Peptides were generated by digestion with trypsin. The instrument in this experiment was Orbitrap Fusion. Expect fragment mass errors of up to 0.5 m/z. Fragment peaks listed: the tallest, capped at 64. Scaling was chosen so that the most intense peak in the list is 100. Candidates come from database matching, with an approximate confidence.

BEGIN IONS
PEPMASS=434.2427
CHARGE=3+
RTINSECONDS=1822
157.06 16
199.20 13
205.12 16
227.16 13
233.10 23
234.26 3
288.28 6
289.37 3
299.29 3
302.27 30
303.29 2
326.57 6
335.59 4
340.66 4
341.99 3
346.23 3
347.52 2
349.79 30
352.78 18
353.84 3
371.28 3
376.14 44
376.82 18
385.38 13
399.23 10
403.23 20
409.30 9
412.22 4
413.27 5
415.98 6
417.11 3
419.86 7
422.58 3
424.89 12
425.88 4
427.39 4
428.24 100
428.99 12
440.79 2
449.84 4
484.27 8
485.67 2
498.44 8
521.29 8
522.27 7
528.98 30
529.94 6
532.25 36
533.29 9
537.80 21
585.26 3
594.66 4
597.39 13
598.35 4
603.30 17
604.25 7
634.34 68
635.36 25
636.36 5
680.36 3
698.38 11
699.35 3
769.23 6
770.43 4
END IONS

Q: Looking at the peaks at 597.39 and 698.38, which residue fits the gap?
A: The difference is 100.99, which corresponds to threonine (T), residue mass 101.05.

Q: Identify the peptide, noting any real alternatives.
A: LLAGELTAEDLR
Match confidence: firm, 99%

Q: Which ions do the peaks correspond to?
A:
  157.06 y1-H2O
  199.20 a2
  227.16 b2
  288.28 y2
  302.27 y5++
  349.79 b7++
  352.78 y6++
  376.14 b8-H2O++
  385.38 b8++
  403.23 y3
  409.30 y7++
  428.24 parent-H2O+++
  484.27 b5
  498.44 b10-H2O++
  528.98 y10-H2O++
  532.25 y4
  533.29 y4 isotope
  537.80 y10++
  597.39 b6
  598.35 b6 isotope
  603.30 y5
  604.25 y5 isotope
  680.36 b7-H2O
  698.38 b7
  699.35 b7 isotope

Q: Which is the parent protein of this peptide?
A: Diol dehydratase small subunit (pduE, A0AAC9QT38), residues 65 to 76.